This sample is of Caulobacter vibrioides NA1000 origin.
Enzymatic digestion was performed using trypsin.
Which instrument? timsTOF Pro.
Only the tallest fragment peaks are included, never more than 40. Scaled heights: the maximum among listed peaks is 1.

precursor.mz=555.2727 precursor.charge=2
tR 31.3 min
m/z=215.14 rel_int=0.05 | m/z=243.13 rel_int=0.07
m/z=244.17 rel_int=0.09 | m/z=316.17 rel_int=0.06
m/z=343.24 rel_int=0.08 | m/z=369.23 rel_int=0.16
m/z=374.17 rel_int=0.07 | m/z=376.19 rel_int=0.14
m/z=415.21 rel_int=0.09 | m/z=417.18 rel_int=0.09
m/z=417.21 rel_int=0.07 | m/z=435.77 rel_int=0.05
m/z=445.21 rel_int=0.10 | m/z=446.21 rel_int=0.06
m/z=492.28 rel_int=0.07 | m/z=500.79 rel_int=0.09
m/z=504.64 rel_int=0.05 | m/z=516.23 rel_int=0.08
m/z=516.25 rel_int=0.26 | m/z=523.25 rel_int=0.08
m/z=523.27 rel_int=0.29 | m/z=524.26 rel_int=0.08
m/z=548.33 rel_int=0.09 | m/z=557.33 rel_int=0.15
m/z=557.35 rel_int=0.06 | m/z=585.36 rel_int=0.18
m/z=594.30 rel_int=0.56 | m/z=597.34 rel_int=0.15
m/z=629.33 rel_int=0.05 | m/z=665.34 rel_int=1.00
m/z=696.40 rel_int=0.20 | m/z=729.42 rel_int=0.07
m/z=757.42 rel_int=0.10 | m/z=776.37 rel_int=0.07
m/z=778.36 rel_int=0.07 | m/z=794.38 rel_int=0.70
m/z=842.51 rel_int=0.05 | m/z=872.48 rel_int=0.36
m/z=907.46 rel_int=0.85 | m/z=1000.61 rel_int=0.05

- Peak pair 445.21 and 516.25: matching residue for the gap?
  The match is alanine (A): gap 71.04, residue mass 71.04.

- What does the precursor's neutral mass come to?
  The expression (m/z − 1.00728) × 2 evaluates to 1108.531 Da.

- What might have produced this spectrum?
  * AMLEAAFSNR (confidence 99%)

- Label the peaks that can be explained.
  665.34: y6+ | 907.46: y8+ | 794.38: y7+ | 594.30: y5+ | 516.25: b5+ | 376.19: y3+ | 445.21: b4+ | 417.21: a4+ | 776.37: y7-H2O+ | 243.13: internal LE | 316.17: b3+ | 215.14: internal LE-CO

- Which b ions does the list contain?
  b3, b4 and b5.

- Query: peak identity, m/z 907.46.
  You are looking at y8+ at m/z 907.46, which corresponds to the last 8 residues (LEAAFSNR), charge 1+.